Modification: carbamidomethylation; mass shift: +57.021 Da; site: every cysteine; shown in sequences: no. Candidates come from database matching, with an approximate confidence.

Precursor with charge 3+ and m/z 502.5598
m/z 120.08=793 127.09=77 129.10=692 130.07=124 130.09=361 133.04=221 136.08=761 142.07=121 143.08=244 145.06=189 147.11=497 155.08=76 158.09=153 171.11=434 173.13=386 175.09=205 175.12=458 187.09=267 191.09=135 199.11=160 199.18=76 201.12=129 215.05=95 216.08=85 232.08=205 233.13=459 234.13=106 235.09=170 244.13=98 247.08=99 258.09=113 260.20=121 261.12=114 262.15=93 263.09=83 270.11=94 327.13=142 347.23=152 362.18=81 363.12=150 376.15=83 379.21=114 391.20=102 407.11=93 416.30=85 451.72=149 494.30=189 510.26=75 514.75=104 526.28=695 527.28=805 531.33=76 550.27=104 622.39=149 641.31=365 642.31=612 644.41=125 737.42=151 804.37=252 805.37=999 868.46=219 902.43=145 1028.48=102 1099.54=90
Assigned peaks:
* 147.11 = y1
* 260.20 = y2
* 347.23 = y3
* 494.30 = y4
* 622.39 = y5
* 737.42 = y6
* 868.46 = y7
* 1028.48 = y8
* 514.75 = y8²⁺
* 1099.54 = y9
* 550.27 = y9²⁺
* 145.06 = b2
* 129.10 = y1-H2O
* 130.09 = y1-NH3
* 258.09 = b3-H2O
* 363.12 = int(MAC)
* 391.20 = int(DKF)
* 407.11 = int(CMD)
* 120.08 = imm. F
* 133.04 = imm. C(cam)
First choice: GSMMACMDKFSIK (confidence 0.99)
Elemental formula: C62H104N16O19S4 | Calculated monoisotopic mass: 1504.6546 Da | Mass error: +1.9 ppm | Share of listed intensity explained: 31% | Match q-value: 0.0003 | Protein: Peptidase, M20/M25/M40 family (TDE_0654, Q73PZ1) | Taxon: Treponema denticola | Measured neutral mass: 1504.658 Da

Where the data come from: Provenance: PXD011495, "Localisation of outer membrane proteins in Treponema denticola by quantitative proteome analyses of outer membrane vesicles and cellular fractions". This one is from Treponema denticola ATCC 35405. Sample details: strain: ATCC 35405. The proteins were cleaved with trypsin. The spectra come from Q Exactive, and fragmentation was by HCD.